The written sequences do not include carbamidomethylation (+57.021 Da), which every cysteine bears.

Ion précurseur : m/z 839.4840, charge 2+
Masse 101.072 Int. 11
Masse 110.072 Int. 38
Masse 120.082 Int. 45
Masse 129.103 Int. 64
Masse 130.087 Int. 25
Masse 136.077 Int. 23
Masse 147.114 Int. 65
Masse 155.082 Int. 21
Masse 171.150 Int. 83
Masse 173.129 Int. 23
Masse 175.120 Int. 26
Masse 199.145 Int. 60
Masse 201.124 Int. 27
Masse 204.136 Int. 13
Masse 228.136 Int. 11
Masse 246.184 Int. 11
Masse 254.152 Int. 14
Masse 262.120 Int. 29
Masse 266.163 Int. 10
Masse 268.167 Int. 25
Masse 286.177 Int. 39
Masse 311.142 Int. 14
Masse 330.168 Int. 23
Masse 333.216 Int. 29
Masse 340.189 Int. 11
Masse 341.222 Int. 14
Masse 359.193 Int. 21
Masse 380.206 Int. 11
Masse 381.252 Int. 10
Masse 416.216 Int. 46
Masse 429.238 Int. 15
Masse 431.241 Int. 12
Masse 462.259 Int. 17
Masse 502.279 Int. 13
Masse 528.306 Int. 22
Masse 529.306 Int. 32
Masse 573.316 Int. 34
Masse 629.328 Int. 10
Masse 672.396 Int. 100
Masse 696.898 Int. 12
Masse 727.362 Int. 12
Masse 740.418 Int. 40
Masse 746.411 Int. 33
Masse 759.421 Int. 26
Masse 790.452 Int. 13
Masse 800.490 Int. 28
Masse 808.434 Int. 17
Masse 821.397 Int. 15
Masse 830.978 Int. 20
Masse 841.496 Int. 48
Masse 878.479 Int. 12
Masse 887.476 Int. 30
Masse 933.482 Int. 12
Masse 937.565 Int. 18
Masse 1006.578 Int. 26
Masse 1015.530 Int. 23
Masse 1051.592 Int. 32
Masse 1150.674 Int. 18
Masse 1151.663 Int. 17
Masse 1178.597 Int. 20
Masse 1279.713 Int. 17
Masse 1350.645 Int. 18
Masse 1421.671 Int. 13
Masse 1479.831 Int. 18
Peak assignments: H immonium 110.072 | y1-H2O+ 129.103 | y1-NH3+ 130.087 | y1+ 147.114 | a2+ 171.150 | int(SL-CO) 173.129 | b2+ 199.145 | int(SL) 201.124 | y2+ 246.184 | int(HK) 266.163 | b3-H2O+ 268.167 | b3+ 286.177 | int(SLE) 330.168 | y3+ 333.216 | int(PLE) 340.189 | int(NHK) 380.206 | b4-H2O+ 381.252 | int(VSLE) 429.238 | y4+ 462.259 | b5+ 528.306 | y6+ 672.396 | y12++ 696.898 | y13++ 740.418 | y7+ 800.490 | prec-NH3++ 830.978 | b8+ 878.479 | y8+ 937.565 | b9+ 1006.578 | y9+ 1051.592 | y10+ 1150.674 | y11+ 1279.713 | y13+ 1479.831
Call: VVSLEVNHKPLESVK [99%]
Bonds covered: 12 of 14 | From protein: Eukaryotic translation initiation factor 5B (FUN12, Q5A782) | Neutral mass: 1676.953 Da | Residues whose order the peaks leave open: P10-L11

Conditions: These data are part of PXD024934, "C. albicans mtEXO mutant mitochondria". Source organism: Candida albicans. Conditions of this sample: material: isolated mitochondria; extract: FASP trypsin digest. The enzyme used for digestion was trypsin. MS/MS on LTQ Orbitrap Elite, fragmentation by HCD.